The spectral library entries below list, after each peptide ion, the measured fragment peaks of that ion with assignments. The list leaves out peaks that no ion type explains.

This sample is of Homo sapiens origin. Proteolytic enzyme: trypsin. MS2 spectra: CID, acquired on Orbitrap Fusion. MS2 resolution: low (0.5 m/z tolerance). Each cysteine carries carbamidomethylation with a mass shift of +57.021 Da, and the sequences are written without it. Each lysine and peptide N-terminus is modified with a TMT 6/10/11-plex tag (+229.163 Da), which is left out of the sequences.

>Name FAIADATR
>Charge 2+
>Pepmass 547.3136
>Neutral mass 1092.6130
mass | height | annotation
:--- | :--- | :---
175.08 | 10 | y1
347.19 | 89 | y3
377.22 | 10 | b1
448.28 | 13 | b2
533.19 | 17 | y5
534.23 | 8 | y5 isotope
538.34 | 26 | precursor-H2O++
561.35 | 8 | b3
717.32 | 14 | y7
747.43 | 100 | b5
748.38 | 30 | b5 isotope
818.47 | 9 | b6
919.54 | 10 | b7
//
Chance of being right: 0.98

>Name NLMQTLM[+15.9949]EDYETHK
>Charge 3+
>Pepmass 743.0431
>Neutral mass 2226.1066
mass | height | annotation
:--- | :--- | :---
257.26 | 33 | y2++
376.29 | 100 | y1
511.43 | 27 | y6++
513.38 | 82 | y2
588.33 | 36 | b3
614.45 | 78 | y3
615.36 | 28 | y3 isotope
649.50 | 33 | y8++
725.38 | 61 | y4-H2O
733.96 | 42 | b10-H2O++
737.08 | 53 | precursor-H2O+++
817.44 | 41 | b5
926.66 | 38 | b13++
930.54 | 57 | b6
931.53 | 27 | b6 isotope
1321.62 | 36 | b9
//
Chance of being right: 0.99

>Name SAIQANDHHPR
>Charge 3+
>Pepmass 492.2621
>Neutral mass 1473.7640
mass | height | annotation
:--- | :--- | :---
175.07 | 4 | y1
272.23 | 24 | y2
273.71 | 20 | y4++
331.19 | 3 | y5++
388.32 | 5 | b2
409.27 | 15 | y3
410.23 | 4 | y3 isotope
423.91 | 4 | y7++
486.43 | 100 | precursor-H2O+++
501.37 | 9 | b3
533.94 | 13 | b8++
546.28 | 3 | y4
593.45 | 5 | b9-H2O++
602.53 | 18 | b9++
629.32 | 6 | b4
661.29 | 4 | y5
846.37 | 4 | y7
929.53 | 10 | b7
//
Chance of being right: 0.99

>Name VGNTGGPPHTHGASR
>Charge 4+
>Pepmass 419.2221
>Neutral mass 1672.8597
mass | height | annotation
:--- | :--- | :---
320.77 | 100 | y9+++
383.27 | 17 | y7++
386.37 | 34 | b2
431.84 | 24 | y8++
480.27 | 68 | y9++
500.31 | 28 | b3
501.23 | 11 | b3 isotope
508.80 | 90 | y10++
537.44 | 45 | y11++
//
Chance of being right: 0.98